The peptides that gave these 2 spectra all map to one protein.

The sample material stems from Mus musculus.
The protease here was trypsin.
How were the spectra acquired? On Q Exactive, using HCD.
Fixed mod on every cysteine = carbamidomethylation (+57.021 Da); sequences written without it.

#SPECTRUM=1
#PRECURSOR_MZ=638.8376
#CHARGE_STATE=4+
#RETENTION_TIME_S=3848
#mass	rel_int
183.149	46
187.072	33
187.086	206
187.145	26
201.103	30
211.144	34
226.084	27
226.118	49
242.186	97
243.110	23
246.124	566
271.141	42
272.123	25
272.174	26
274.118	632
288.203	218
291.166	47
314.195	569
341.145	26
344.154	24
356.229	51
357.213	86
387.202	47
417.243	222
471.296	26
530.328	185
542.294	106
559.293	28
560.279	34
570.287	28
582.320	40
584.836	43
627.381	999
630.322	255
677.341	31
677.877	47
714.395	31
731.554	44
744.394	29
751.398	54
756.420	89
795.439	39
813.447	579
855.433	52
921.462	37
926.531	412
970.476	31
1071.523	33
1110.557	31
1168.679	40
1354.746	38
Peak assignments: 288.203 y2 +LR, 417.243 y3 +E, 530.328 y4 +L, 627.381 y5 +P, 314.195 y5²⁺, 756.420 y6 +E, 813.447 y7 +G, 926.531 y8 +L, 1168.679 y9 +K[GG], 584.836 y9²⁺, 1354.746 y10 +W, 677.877 y10²⁺, 274.118 b2 +SW, 387.202 b3 +I, 630.322 b5 +KD, 855.433 b7 +PQ, 795.439 y7-H2O, 246.124 a2, 183.149 int(PL-CO), 187.072 int(GE), 211.144 int(PL), 226.118 int(PQ), 242.186 int(IK), 243.110 int(NQ), 341.145 int(DPQ), 344.154 int(QTN), 356.229 int(K[GG]L), 357.213 int(IKD), 542.294 int(K[GG]LGE)
Leading candidate: SWIKDPQTNQWK[GG]LGEPLELR
Chance of being right: 99%

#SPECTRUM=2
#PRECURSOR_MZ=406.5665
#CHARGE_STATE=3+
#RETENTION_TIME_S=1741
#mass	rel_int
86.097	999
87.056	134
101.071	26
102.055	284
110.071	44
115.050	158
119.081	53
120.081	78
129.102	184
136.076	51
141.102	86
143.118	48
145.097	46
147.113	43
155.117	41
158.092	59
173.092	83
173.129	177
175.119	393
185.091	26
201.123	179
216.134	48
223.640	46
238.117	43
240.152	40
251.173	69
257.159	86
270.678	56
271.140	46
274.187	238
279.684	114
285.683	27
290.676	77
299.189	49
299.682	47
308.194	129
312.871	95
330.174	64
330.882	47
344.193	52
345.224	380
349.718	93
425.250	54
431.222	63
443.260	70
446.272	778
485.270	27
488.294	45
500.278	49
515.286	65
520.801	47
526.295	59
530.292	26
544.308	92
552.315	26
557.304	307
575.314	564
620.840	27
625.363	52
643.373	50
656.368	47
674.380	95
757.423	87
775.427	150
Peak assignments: 175.119 y1 +R, 274.187 y2 +V, 345.224 y3 +A, 446.272 y4 +T, 223.640 y4²⁺, 575.314 y5 +E, 674.380 y6 +V, 775.427 y7 +T, 201.123 b2 +LS, 443.260 b3 +K[GG], 544.308 b4 +T, 643.373 b5 +V, 158.092 y1-NH3, 257.159 y2-NH3, 557.304 y5-H2O, 656.368 y6-H2O, 757.423 y7-H2O, 500.278 y8-H2O²⁺, 425.250 b3-H2O, 526.295 b4-H2O, 625.363 b5-H2O, 173.129 a2, 145.097 int(TA-CO), 173.092 int(TA), 330.174 int(SK[GG]), 344.193 int(K[GG]T), 431.222 int(SK[GG]T), 530.292 int(SK[GG]TV), 86.097 imm L/I, 102.055 imm E
Leading candidate: LSK[GG]TVETAVR
Chance of being right: 99%

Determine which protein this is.
Macrophage-expressed gene 1 protein (Mpeg1, A1L314).

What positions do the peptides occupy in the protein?
LSKTVETAVR (330-339), SWIKDPQTNQWKLGEPLELR (617-636).

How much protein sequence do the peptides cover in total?
30 of 713 residues; coverage 4%.